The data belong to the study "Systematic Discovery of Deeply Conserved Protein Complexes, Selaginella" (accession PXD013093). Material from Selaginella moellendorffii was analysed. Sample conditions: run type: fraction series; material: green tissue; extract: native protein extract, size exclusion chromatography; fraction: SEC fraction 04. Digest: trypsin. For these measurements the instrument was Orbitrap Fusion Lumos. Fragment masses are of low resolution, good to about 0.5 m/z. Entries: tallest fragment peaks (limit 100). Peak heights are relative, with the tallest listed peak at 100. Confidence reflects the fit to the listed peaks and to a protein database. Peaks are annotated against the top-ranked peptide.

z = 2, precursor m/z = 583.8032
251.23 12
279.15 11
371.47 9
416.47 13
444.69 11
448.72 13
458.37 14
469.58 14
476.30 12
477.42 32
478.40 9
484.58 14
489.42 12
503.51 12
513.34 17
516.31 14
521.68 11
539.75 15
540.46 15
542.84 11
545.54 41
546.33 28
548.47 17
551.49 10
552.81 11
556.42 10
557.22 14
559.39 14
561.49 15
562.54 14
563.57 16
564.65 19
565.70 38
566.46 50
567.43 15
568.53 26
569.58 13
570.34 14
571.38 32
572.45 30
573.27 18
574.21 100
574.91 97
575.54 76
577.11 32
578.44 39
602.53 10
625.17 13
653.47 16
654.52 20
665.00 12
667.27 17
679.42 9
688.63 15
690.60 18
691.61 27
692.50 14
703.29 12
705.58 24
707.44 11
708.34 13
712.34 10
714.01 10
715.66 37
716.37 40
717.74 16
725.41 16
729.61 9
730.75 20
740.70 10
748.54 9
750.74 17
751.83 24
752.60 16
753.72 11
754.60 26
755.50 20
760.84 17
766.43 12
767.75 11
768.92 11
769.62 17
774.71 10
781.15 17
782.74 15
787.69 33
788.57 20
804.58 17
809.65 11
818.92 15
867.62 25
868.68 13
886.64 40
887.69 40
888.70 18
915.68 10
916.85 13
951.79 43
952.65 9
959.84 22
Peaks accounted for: [(477.42, "y4"), (578.44, "y5"), (691.61, "y6"), (804.58, "y7"), (951.79, "y8"), (476.30, "b4"), (690.60, "b6"), (458.37, "b4-H2O"), (729.61, "b7-H2O"), (574.91, "precursor-H2O^2"), (478.40, "y4+i"), (692.50, "y6+i"), (952.65, "y8+i")]
Best hit: SQFLLTGNMR (98%)
Mods: none
Elemental formula: C50H83N15O15S
Monoisotopic mass: 1165.5914 Da
Precursor error: +0.4 ppm
Share of listed intensity explained: 17%
Bonds covered: 5 of 9
Order not shown by the fragments: S1-Q2, G7-R10